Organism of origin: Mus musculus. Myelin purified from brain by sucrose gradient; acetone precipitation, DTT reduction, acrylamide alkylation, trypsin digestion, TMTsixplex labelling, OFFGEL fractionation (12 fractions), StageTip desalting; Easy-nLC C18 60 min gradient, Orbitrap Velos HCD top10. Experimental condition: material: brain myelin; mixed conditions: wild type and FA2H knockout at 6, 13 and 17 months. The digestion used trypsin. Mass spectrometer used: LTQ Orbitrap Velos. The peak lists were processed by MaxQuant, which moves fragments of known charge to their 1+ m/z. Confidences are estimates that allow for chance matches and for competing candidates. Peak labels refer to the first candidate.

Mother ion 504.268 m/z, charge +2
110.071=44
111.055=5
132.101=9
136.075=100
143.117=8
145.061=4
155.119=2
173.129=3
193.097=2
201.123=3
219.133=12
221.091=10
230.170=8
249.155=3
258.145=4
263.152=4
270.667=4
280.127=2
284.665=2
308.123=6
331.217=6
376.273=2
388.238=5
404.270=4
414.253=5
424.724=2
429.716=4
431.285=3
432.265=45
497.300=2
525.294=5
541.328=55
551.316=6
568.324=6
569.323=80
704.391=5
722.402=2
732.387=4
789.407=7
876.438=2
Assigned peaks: y1 132.101 | y2 219.133 | b1 331.217 | b2 432.265 | b3 569.323 | b4 732.387 | b5 789.407 | b6 876.438 | y2-H2O 201.123 | y3-H2O 258.145 | b2-H2O 414.253 | b3-H2O 551.316 | b6-H2O^2 429.716 | a2 404.270 | a3 541.328 | a4 704.391 | int GS 145.061 | int YG-CO 193.097 | int YG 221.091 | int YGS 308.123 | imm. H 110.071 | imm. Y 136.075 | intact tag 230.170
Best match: [TMT6plex]-TTHYGSL
How sure: 90%
Share of listed intensity explained: 88% | Bonds covered: 6 of 6 | Peptide ends: one end was not made by the enzyme